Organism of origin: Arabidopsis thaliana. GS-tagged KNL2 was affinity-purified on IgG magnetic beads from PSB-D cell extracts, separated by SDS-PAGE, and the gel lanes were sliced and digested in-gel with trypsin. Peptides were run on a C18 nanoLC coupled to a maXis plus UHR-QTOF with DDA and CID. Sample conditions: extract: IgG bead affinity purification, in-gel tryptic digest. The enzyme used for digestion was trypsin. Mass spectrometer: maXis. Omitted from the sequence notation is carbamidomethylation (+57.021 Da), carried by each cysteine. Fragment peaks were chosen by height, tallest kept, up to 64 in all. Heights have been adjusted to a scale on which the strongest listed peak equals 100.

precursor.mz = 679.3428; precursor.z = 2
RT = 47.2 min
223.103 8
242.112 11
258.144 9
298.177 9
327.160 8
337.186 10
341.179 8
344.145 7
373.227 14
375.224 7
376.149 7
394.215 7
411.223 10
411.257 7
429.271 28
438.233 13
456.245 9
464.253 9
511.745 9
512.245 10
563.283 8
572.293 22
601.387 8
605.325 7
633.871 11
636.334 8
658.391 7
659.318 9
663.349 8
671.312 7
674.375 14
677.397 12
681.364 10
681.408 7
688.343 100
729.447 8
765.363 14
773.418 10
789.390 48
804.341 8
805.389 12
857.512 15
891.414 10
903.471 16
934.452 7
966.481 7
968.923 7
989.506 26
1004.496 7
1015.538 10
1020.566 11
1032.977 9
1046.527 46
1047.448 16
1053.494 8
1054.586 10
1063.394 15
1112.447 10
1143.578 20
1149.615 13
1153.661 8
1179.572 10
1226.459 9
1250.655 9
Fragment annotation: 242.11 [internal-PGS] | 258.14 [internal-GSL] | 341.18 [internal-VPGS] | 456.25 [internal-PGSLT] | 563.28 [y11-H2O 2+] | 572.29 [y11 2+] | 671.31 [y6-NH3] | 688.34 [y6] | 789.39 [y7] | 989.51 [y9] | 1046.53 [y10] | 1143.58 [y11]
Candidates, best first:
1. DVPGSLTPMLGDR | 90%
Modified residues: none; Formula: C57H96N16O20S; Share of listed intensity explained: 38%; Bonds covered: 5 of 12; Residues the ladder does not order: D1-V2, S5-L6, P8-R13